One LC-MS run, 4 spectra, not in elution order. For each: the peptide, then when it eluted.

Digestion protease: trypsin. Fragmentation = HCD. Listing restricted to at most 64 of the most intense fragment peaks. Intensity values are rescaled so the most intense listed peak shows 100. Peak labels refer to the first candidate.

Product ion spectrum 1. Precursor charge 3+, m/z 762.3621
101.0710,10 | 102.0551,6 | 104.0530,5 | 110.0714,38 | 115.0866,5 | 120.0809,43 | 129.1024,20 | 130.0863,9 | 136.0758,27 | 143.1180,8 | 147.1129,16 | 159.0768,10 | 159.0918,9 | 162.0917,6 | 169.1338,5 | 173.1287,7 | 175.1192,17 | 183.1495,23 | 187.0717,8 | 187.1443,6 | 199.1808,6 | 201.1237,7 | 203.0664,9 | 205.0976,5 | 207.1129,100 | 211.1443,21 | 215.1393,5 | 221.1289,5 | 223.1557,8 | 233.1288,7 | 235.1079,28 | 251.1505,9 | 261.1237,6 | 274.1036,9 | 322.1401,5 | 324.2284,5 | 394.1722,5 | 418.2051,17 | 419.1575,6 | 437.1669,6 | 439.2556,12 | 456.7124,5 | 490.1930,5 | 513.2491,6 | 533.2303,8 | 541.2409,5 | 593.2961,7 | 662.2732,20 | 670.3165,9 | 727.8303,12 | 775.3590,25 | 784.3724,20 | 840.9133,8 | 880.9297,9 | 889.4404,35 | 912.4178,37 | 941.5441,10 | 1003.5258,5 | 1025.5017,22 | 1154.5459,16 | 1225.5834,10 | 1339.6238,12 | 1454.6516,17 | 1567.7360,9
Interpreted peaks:
102.0551 → Imm-E
110.0714 → Imm-H
120.0809 → Imm-F
159.0768 → internal-DA-CO
175.1192 → y1
183.1495 → internal-PL-CO
187.0717 → internal-DA
203.0664 → internal-SD
207.1129 → a2
211.1443 → internal-PL
223.1557 → internal-LH-CO
235.1079 → b2
251.1505 → internal-LH
274.1036 → internal-SDA
322.1401 → b3
324.2284 → internal-PLL
418.2051 → y3
419.1575 → b4-H2O
437.1669 → b4
439.2556 → internal-PLLD
456.7124 → y7++
490.1930 → b5-H2O
513.2491 → y8++
533.2303 → y4
662.2732 → y5
670.3165 → y11++
727.8303 → y12++
775.3590 → y6
784.3724 → y13++
840.9133 → y14++
880.9297 → y15-NH3++
889.4404 → y15++
912.4178 → y7
1025.5017 → y8
1154.5459 → y9
1225.5834 → y10
1339.6238 → y11
1454.6516 → y12
1567.7360 → y13
Top hit: SFSDAPLLDNAELHIEDNER
Assignment confidence: confident
Other possibilities: none in contention
Elution time: 54.2 minutes

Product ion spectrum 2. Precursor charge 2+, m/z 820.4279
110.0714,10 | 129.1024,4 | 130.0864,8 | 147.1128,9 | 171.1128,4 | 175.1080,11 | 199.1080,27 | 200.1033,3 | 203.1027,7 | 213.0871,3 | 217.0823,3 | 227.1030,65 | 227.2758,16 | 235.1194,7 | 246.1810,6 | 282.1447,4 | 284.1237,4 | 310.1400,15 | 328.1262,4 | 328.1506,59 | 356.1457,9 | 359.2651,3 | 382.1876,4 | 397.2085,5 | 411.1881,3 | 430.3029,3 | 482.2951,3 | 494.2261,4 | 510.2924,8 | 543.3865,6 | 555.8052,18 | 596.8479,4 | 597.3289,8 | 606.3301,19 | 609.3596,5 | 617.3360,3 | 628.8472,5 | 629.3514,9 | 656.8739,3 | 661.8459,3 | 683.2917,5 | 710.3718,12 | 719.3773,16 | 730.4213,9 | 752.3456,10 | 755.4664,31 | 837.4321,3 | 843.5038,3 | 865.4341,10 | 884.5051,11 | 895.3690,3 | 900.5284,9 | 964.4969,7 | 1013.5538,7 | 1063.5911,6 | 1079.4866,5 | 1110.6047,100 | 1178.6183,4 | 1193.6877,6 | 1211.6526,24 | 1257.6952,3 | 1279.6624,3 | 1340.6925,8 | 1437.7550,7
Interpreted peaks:
129.1024 → y1-H2O
130.0864 → y1-NH3
147.1128 → y1
171.1128 → internal-TP-CO
175.1080 → a2
199.1080 → internal-TP
203.1027 → b2
213.0871 → internal-PD
227.1030 → internal-PE
246.1810 → y2
282.1447 → b3-H2O
310.1400 → internal-TPE-H2O
328.1506 → internal-TPE
356.1457 → internal-PEE
359.2651 → y3
397.2085 → internal-PDLA
411.1881 → b4-H2O
430.3029 → y4
510.2924 → internal-PDLAL
543.3865 → y5
555.8052 → y10++
597.3289 → y11-H2O++
606.3301 → y11++
609.3596 → internal-PDLALV
661.8459 → y12-H2O++
683.2917 → internal-PETPEE
710.3718 → y13-H2O++
719.3773 → y13++
755.4664 → y7
884.5051 → y8
1013.5538 → y9
1110.6047 → y10
1211.6526 → y11
1340.6925 → y12
1437.7550 → y13
Top hit: TTPETPEEPDLALVK
Assignment confidence: confident
Other possibilities: none in contention
Elution time: 41.5 minutes

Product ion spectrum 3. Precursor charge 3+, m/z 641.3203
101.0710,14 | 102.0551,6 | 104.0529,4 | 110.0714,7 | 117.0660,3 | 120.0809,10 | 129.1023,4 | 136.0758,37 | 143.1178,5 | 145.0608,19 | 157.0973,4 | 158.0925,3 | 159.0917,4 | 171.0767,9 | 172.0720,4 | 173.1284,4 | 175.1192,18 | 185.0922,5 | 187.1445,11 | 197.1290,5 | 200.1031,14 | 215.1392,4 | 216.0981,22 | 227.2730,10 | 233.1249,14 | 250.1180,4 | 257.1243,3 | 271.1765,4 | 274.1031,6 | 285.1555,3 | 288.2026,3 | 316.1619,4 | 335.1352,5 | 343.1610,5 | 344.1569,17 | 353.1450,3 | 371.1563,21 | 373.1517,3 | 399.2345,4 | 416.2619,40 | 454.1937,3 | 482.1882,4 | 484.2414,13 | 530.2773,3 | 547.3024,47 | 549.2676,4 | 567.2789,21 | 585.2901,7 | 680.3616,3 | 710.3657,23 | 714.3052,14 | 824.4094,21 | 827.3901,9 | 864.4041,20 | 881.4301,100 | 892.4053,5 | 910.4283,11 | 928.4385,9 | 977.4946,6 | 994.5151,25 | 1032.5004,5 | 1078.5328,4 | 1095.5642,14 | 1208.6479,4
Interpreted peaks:
101.0710 → Imm-Q
102.0551 → Imm-E
104.0529 → Imm-M
117.0660 → a2
136.0758 → Imm-Y
145.0608 → b2
157.0973 → internal-PS-CO
158.0925 → y1-NH3
172.0720 → internal-GN
175.1192 → y1
185.0922 → internal-PS
187.1445 → internal-LT-CO
197.1290 → internal-LT-H2O
200.1031 → internal-AQ
215.1392 → internal-LT
216.0981 → b3
257.1243 → internal-GAQ
271.1765 → y2-NH3
274.1031 → internal-SGE
285.1555 → internal-IGN
288.2026 → y2
316.1619 → a4
335.1352 → internal-GNY
344.1569 → b4
371.1563 → internal-PSGE
399.2345 → y4-NH3
416.2619 → y4
484.2414 → internal-PSGEL
530.2773 → y5-NH3
547.3024 → y5
585.2901 → internal-PSGELT
710.3657 → y6
714.3052 → b8
824.4094 → y7
827.3901 → b9
864.4041 → y8-NH3
881.4301 → y8
910.4283 → b10-H2O
928.4385 → b10
977.4946 → y9-NH3
994.5151 → y9
1078.5328 → y10-NH3
1095.5642 → y10
1208.6479 → y11
Top hit: SGAQPSGELTIGNYMGALR
Assignment confidence: confident
Other possibilities: none in contention
Elution time: 54.3 minutes

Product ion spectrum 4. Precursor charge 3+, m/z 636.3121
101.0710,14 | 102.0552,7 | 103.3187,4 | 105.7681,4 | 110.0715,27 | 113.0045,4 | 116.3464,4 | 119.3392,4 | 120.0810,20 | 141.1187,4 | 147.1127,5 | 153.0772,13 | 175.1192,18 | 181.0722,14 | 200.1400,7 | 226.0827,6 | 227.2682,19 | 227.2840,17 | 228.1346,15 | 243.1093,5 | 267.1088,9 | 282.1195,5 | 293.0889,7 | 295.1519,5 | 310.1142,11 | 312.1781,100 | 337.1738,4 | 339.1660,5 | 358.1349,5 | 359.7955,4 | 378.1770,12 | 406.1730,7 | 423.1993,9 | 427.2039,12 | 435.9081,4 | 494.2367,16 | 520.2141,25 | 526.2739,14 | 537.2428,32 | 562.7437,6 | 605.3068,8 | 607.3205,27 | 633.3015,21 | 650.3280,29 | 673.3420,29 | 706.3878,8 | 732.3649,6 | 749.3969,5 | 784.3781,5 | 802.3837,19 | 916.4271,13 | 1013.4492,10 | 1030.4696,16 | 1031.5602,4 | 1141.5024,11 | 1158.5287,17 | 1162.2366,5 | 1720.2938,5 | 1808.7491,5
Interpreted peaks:
101.0710 → Imm-Q
102.0552 → Imm-E
110.0715 → Imm-H
120.0810 → Imm-F
153.0772 → a1
175.1192 → y1
181.0722 → b1
200.1400 → internal-LN-CO
228.1346 → internal-LN
243.1093 → internal-QN
282.1195 → a2
295.1519 → y2-NH3
310.1142 → b2
312.1781 → y2
337.1738 → y5++
358.1349 → internal-NNE
423.1993 → b3
427.2039 → y3
520.2141 → b4-NH3
526.2739 → y4
537.2428 → b4
633.3015 → b5-NH3
650.3280 → b5
673.3420 → y5
732.3649 → b6-NH3
749.3969 → b6
784.3781 → y6-H2O
802.3837 → y6
916.4271 → y7
1013.4492 → y8-NH3
1030.4696 → y8
1141.5024 → y9-NH3
1158.5287 → y9
Top hit: [+43.0058]-HELNIVQNNEFVDHR
Assignment confidence: probable
Other possibilities: none in contention
Elution time: 36.2 minutes